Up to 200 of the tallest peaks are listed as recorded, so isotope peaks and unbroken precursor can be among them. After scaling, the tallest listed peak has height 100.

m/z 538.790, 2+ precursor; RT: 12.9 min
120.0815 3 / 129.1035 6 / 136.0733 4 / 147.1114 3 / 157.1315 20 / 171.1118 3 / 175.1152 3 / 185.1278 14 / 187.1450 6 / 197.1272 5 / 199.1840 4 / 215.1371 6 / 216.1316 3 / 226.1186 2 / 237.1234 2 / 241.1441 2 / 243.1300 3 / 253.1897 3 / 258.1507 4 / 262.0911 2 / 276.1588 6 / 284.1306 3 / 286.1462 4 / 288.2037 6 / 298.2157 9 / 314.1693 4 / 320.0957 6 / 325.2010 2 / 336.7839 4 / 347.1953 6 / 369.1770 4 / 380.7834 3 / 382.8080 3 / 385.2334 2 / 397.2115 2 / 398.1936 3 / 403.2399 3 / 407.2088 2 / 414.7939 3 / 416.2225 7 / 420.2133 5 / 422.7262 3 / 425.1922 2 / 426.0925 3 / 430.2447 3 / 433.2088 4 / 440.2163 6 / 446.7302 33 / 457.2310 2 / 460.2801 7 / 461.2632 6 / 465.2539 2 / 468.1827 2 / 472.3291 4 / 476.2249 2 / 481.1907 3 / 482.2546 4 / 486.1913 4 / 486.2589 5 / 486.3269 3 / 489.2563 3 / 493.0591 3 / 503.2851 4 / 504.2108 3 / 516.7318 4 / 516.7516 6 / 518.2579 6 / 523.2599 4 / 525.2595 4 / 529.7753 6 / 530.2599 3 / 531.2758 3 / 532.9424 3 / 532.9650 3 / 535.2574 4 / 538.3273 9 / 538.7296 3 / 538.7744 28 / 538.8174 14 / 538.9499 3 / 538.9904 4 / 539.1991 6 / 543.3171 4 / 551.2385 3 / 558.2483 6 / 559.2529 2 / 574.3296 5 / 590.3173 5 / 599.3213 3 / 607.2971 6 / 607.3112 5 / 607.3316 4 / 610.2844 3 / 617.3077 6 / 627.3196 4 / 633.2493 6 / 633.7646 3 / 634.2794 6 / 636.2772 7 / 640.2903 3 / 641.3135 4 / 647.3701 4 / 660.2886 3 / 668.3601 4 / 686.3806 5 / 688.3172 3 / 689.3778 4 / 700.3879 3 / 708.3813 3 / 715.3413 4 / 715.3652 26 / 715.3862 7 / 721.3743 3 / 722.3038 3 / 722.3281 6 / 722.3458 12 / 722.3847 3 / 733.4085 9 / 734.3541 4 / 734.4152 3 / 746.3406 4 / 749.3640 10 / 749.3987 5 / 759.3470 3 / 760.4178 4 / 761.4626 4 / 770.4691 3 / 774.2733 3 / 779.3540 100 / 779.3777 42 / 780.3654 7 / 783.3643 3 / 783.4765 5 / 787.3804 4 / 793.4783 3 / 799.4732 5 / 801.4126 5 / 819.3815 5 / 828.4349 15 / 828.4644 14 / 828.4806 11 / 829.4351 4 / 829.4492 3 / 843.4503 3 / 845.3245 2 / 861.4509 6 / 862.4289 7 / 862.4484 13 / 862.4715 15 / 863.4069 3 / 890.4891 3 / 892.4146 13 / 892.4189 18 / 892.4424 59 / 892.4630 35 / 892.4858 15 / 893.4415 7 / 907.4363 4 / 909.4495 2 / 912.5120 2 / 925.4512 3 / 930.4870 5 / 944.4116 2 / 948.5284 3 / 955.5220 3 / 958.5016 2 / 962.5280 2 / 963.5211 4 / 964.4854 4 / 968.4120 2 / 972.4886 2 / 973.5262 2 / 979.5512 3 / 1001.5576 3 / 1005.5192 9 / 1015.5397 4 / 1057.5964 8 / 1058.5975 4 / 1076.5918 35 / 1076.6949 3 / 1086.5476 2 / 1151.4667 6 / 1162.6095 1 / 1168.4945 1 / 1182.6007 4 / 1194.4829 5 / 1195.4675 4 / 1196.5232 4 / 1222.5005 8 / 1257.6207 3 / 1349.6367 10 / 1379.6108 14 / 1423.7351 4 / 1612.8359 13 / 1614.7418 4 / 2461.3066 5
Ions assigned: y1-H2O (129.1035), y1 (147.1114), a2 (157.1315), b2 (185.1278), y2-H2O (258.1507), y2 (276.1588), b3 (298.2157), internal-GDM(ox) (320.0957), y3 (347.1953), y8 2+ (446.7302), y4 (460.2801), parent-H2O 2+ (529.7753), y5-CH4SO (543.3171), y5 (607.3112), b6 (617.3077), y7-CH4SO (715.3652), y6 (722.3458), y7 (779.3540), b8 (801.4126), y8 (892.4424), y8 isotope (893.4415), y9 (1005.5192)
Peptide matches: {"ALLGDM(ox)IAEK": "50%", "ALLGDM(ox)LAEK": "50%"}

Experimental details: The digestion used trypsin. These spectra were measured on Q Exactive HF.